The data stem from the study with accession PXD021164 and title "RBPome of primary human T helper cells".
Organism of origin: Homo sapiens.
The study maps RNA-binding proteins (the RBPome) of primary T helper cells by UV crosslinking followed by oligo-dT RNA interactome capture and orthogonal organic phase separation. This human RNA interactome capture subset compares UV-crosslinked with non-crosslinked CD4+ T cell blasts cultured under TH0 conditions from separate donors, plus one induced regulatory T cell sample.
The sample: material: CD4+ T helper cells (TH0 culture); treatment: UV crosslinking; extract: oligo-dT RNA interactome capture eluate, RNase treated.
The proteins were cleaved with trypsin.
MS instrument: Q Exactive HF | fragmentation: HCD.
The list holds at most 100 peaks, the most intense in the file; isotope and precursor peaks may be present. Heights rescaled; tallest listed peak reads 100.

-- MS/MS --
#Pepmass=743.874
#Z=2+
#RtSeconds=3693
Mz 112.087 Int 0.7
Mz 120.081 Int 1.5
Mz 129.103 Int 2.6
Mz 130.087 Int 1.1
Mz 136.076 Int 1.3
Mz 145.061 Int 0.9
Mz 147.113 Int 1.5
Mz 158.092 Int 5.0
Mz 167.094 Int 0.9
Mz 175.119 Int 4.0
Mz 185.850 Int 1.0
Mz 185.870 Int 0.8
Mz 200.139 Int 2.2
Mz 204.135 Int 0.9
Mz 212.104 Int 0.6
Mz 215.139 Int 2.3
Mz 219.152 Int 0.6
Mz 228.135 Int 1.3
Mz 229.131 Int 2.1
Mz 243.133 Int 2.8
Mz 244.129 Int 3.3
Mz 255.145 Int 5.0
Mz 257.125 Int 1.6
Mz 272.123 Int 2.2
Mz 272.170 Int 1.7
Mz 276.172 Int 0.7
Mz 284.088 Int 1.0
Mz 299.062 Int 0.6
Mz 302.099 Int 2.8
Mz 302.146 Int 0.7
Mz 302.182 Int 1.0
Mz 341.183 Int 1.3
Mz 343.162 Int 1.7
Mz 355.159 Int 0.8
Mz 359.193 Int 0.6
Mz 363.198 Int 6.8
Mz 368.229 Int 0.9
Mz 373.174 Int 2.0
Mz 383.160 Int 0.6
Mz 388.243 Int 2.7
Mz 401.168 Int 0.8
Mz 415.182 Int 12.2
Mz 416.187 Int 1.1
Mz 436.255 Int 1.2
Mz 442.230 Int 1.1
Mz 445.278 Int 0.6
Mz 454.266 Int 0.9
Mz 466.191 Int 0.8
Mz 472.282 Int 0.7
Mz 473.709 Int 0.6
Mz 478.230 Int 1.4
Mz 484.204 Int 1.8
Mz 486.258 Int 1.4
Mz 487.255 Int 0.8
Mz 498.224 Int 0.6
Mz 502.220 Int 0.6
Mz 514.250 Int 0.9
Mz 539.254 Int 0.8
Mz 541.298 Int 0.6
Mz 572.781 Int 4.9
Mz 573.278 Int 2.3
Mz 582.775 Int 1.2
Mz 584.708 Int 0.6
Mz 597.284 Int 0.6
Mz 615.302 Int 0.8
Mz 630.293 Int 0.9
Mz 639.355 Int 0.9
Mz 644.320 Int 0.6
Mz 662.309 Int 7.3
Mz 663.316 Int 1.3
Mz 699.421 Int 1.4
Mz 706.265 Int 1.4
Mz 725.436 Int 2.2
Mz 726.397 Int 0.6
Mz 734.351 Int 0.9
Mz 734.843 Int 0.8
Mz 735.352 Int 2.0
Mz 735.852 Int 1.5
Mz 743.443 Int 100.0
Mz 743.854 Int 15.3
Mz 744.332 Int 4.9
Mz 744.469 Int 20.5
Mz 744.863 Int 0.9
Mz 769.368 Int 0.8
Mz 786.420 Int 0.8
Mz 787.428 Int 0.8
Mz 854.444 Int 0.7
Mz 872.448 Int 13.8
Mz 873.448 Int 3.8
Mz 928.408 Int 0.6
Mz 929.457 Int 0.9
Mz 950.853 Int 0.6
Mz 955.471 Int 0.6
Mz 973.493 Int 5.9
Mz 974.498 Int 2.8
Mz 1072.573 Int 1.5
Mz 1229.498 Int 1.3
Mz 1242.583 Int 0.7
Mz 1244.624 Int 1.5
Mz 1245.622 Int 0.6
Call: IED[Carbamidomethyl]VTPIPSDSTR 90%
Formula: C62H103N17O25 | Calculated monoisotopic mass: 1485.7311 Da | Bond coverage: 8 of 12 | Protein match: Small ribosomal subunit protein uS11 (RPS14, P62263) | Residues: 129-141 | Precursor neutral mass: 1485.733 Da
Ions assigned: imm R-17 112.087, y1-17 158.092, y1 175.119, a2 215.139, b2 243.133, internal D[Carbamidomethyl]V-28 244.129, internal D[Carbamidomethyl]V 272.123, internal ED[Carbamidomethyl]-18 284.088, internal ED[Carbamidomethyl] 302.099, internal D[Carbamidomethyl]VT-18 355.159, y3 363.198, internal D[Carbamidomethyl]VT 373.174, internal ED[Carbamidomethyl]V 401.168, b3 415.182, b3+i 416.187, y4 478.230, a4 486.258, y9^2 487.255, b4 514.250, b5-18 597.284, b5 615.302, y6 662.309, y6+i 663.316, p-17^2 735.352, p-17^2+i 735.852, y8-18 854.444, y8 872.448, y8+i 873.448, y9 973.493, y9+i 974.498, y10 1072.573, y11 1244.624, y11+i 1245.622